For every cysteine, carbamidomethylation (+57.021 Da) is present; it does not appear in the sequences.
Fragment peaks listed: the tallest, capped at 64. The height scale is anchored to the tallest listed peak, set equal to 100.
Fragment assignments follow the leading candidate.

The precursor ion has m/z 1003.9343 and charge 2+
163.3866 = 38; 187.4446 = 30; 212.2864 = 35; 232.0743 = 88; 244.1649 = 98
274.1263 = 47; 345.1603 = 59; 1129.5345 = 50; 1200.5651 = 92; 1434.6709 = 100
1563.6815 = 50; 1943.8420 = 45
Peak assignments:
244.1649	y2 +PK
1129.5345	y9
1200.5651	y10 +A
232.0743	b2 +AC
Top hit: ACMDDTIAYMNNYSIPK (90%)
Modifications: only the fixed ones
Elemental formula: C85H131N21O29S3
Monoisotopic mass: 2005.8584 Da
Mass error: -2.2 ppm
Explained intensity: 45%
Bonds covered: 4 of 16
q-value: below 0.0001
Protein match: Cyclic nucleotide-gated channel beta-3 (CNGB3, Q9NQW8)
Position in protein: 457-473
Species: Homo sapiens
Order not shown by the fragments: A1-C2, M3-I7, Y9-I15, P16-K17

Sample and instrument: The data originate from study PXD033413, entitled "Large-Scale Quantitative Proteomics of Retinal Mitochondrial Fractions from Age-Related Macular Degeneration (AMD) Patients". organism=Homo sapiens. Conditions of this sample: material: retinal pigment epithelium, organelle-enriched fraction; clinical group: no AMD (Minnesota Grading System stage 1). The digest was prepared with trypsin. Spectrometer: Orbitrap Fusion Lumos.